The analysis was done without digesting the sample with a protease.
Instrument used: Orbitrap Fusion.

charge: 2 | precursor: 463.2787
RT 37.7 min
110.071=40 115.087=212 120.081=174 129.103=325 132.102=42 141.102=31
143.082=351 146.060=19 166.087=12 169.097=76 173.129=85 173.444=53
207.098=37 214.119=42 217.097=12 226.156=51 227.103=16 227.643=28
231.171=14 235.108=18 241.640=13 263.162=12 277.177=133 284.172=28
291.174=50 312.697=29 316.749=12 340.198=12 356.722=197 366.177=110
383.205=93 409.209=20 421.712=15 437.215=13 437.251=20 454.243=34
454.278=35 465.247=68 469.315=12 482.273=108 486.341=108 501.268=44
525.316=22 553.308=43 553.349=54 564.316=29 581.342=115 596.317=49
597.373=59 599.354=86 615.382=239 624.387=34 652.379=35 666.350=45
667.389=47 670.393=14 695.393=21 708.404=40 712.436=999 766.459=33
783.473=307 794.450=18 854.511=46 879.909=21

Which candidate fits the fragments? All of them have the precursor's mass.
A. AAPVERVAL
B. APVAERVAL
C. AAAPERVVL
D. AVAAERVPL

Final answer: C, AAAPERVVL. Matches (b and y ions) = 5 for A, 4 for B, 12 for C and 3 for D.

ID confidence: confident
Matched peaks: y1 +L = 132.10, y2 +V = 231.17, y4 +RV = 486.34, y5 +E = 615.38, y6 +P = 712.44, y6²⁺ = 356.72, y7 +A = 783.47, y8 +A = 854.51, b2 +AA = 143.08, b3 +A = 214.12, b6 +PER = 596.32, b8 +VV = 794.45, y4-NH3 = 469.32, y5-H2O = 597.37, a2 = 115.09, a8 = 766.46, internal AP-CO = 141.10, internal AP = 169.10, internal PE = 227.10, internal PER = 383.21, internal APER = 454.24, internal PERV = 482.27, internal PERVV = 581.34